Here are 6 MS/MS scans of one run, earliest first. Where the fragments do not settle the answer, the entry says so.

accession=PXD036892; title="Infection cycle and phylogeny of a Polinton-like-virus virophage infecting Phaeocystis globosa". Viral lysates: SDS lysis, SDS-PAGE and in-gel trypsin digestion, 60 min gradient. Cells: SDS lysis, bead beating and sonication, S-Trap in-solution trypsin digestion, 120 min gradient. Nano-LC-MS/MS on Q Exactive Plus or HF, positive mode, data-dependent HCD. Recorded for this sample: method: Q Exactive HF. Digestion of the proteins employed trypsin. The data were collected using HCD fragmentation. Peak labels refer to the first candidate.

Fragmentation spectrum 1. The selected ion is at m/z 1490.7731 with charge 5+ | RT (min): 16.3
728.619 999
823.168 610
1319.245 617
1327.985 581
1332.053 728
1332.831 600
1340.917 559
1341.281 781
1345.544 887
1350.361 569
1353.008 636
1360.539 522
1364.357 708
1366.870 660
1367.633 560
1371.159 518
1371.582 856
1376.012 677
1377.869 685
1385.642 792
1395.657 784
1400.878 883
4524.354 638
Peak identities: none
Peptide call: no peptide assigned

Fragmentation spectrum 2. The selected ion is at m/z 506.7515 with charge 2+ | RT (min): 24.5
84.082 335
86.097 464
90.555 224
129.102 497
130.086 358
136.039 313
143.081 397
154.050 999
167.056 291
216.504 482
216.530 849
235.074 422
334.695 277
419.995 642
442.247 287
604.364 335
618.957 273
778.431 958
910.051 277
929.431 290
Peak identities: none
Peptide call: unassigned

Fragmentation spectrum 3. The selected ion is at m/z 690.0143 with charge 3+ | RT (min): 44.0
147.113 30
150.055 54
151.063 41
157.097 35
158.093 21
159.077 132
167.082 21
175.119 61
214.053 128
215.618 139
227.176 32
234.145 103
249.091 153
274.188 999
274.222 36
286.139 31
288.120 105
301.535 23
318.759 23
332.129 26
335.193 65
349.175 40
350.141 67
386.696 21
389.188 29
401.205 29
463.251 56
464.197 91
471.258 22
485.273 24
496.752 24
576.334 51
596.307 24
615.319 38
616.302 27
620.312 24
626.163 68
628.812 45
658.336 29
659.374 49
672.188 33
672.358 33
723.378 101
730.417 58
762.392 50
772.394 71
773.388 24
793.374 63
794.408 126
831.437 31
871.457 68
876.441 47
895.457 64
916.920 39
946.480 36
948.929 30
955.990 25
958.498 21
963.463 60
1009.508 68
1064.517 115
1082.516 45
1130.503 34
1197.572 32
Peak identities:
y1 +K: 147.113
y2 +S: 234.145
y3 +T: 335.193
y4 +Q: 463.251
y5 +I: 576.334
y6 +M(+15.99): 723.378
y7 +A: 794.408
y8 +T: 895.457
y9 +N: 1009.508
y11 +ST: 1197.572
b2 +SA: 159.077
b3 +E: 288.120
b4 +L: 401.205
b7 +NKE: 772.394
b7 2+: 386.696
b8 +V: 871.457
b9 +S: 958.498
y6-CH4SO: 659.374
y7-NH3 2+: 389.188
y17-H2O 2+: 946.480
b12-H2O 2+: 628.812
internal-NKEV: 471.258
internal-ELNK: 485.273
Peptide call: SAELNKEVSTNTAM(+15.99)IQTSK [99%]
Modifications: oxidation on M14
Monoisotopic mass: 2067.0154 Da
Intensity explained: 31%

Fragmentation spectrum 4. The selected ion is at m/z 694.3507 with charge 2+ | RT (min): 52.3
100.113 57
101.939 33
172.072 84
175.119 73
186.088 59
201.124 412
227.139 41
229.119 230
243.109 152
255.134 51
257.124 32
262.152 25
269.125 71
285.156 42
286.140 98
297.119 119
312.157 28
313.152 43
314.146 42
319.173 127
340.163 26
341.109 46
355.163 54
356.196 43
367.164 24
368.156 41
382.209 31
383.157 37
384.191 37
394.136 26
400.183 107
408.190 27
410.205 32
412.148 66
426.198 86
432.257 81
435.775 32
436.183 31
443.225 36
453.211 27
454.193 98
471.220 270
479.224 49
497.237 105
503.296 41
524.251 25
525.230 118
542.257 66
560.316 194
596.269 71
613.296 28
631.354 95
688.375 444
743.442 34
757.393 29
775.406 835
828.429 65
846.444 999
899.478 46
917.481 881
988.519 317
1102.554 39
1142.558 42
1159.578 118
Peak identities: none
Peptide call: unassigned

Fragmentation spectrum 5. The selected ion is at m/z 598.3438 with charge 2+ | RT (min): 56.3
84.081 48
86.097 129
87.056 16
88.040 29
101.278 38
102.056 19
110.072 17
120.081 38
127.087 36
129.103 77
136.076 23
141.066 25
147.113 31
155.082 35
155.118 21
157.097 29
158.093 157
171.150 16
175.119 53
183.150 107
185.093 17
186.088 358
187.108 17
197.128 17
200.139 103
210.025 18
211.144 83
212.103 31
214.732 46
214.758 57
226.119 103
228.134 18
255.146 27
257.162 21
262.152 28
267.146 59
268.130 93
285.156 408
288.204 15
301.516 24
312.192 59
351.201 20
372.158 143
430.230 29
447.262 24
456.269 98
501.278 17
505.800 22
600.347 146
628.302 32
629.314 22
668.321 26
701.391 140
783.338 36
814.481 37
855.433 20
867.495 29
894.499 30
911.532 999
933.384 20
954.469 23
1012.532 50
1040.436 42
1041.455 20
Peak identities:
y1 +R: 175.119
y5: 600.347
y6 +T: 701.391
y6 2+: 351.201
y7 +I: 814.481
y8 +P: 911.532
y8 2+: 456.269
y9 2+ +V: 505.800
b2 +NA: 186.088
b3 +V: 285.156
y8-NH3: 894.499
y8-H2O 2+: 447.262
b3-H2O: 267.146
b3-NH3: 268.130
a1: 87.056
a2: 158.093
a3: 257.162
internal-PI-CO: 183.150
internal-VP: 197.128
internal-LN-CO: 200.139
internal-PI: 211.144
internal-LN: 228.134
internal-PIT: 312.192
imm. L/I: 86.097
Peptide call: NAVPITPTLNR [90%]
Modifications: none
Monoisotopic mass: 1194.6721 Da
Intensity explained: 70%

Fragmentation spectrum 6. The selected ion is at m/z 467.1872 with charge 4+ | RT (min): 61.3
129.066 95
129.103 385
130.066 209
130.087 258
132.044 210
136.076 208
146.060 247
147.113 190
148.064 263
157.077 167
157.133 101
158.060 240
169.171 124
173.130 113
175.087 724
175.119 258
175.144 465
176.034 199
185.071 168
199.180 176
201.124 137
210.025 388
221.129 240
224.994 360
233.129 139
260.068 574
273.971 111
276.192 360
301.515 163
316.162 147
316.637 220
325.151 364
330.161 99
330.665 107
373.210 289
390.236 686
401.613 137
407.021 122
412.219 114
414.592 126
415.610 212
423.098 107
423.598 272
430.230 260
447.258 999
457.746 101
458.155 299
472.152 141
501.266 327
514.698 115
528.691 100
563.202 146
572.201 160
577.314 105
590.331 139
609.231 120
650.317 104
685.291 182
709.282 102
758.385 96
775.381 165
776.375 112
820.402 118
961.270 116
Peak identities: none
Peptide call: unassigned